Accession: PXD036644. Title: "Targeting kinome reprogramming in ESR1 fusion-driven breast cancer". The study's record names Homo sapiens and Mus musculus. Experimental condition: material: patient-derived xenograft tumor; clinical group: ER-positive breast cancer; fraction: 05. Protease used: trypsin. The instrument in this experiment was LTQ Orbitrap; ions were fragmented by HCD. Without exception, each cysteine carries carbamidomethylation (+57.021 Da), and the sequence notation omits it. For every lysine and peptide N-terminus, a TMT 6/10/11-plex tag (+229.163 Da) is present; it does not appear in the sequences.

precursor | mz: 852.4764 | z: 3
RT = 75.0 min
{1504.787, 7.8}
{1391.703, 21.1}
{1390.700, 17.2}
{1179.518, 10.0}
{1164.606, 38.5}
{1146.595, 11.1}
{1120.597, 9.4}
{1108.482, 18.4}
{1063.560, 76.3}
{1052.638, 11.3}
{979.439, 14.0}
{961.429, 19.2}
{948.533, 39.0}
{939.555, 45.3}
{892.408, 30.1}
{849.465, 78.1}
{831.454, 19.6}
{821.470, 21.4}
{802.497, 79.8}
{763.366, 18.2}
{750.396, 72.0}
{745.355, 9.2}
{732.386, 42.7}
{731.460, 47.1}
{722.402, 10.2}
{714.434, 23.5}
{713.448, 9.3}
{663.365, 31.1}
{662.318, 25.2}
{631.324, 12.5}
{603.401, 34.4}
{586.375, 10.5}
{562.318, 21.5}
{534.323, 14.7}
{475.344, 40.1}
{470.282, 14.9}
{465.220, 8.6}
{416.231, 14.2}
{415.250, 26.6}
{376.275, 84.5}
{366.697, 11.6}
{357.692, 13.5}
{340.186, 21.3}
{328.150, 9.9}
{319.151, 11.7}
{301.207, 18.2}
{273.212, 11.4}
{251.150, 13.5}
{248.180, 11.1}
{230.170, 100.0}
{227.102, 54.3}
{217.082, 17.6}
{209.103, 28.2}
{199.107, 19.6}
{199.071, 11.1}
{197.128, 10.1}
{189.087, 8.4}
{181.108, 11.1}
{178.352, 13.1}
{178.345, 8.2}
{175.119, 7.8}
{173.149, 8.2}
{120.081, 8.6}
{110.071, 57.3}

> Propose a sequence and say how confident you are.
ANFTSVVDTPEIIHAQQVK [99%]

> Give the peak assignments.
110.071 imm H, 120.081 imm F, 181.108 int HA-CO, 189.087 int TS, 199.071 int DT-H2O, 199.107 int TP, 209.103 int HA, 217.082 int DT, 227.102 int PE, 230.170 intact tag, 251.150 int IH, 273.212 a(1), 301.207 b(1), 328.150 int TPE, 340.186 int PEI, 376.275 y(1), 415.250 b(2), 465.220 int HAQQ, 470.282 y(6)(2+), 475.344 y(2), 534.323 a(3), 562.318 b(3), 586.375 y(3)-NH3, 603.401 y(3), 663.365 b(4), 713.448 y(4)-H2O, 714.434 y(4)-NH3, 722.402 a(5), 731.460 y(4), 732.386 b(5)-H2O, 750.396 b(5), 802.497 y(5), 821.470 a(6), 831.454 b(6)-H2O, 849.465 b(6), 939.555 y(6), 948.533 b(7), 1052.638 y(7), 1063.560 b(8), 1146.595 b(9)-H2O, 1164.606 b(9), 1390.700 b(11), 1391.703 b(11)+i

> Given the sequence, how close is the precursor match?
We calculate m/z 852.4793, so the error is -3.4 ppm.

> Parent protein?
Nebulin (NEB, P20929, Homo sapiens), residues 7759 to 7777 (other genes whose proteins hold it: 2).

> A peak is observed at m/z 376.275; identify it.
For m/z 376.275, the assignment is y(1): the last residue (K), charge 1+.